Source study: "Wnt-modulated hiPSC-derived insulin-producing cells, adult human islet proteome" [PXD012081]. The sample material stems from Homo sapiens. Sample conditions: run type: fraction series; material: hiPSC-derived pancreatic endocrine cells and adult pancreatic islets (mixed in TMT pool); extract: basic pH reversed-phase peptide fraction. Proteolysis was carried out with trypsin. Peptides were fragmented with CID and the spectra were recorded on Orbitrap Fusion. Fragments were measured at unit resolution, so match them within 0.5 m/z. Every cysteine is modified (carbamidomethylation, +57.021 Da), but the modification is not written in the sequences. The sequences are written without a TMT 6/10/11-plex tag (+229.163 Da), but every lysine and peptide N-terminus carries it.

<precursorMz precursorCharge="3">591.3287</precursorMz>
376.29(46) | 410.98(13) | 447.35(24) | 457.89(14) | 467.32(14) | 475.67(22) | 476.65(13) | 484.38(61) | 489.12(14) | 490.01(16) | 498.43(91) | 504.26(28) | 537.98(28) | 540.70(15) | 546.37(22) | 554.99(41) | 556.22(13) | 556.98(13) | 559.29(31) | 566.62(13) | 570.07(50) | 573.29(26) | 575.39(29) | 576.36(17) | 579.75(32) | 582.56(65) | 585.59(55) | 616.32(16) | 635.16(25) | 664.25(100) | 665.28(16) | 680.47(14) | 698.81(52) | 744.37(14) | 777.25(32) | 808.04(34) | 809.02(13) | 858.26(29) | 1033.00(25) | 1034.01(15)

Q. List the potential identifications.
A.
#1 CLIQNHLCQK (0.99)

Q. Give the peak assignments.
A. 376.29: y_1; 457.89: y_5++; 489.12: b_6-H2O++; 498.43: b_6++; 504.26: y_2; 554.99: b_7++; 585.59: p-H2O+++; 616.32: b_3; 635.16: y_8++ or b_8++; 664.25: y_3; 665.28: y_3 iso1; 698.81: b_9++; 744.37: b_4; 777.25: y_4; 858.26: b_5

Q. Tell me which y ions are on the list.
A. y1, y2, y3, y4 and y5.

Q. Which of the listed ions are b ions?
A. b3, b4, b5, b6, b7 and b9.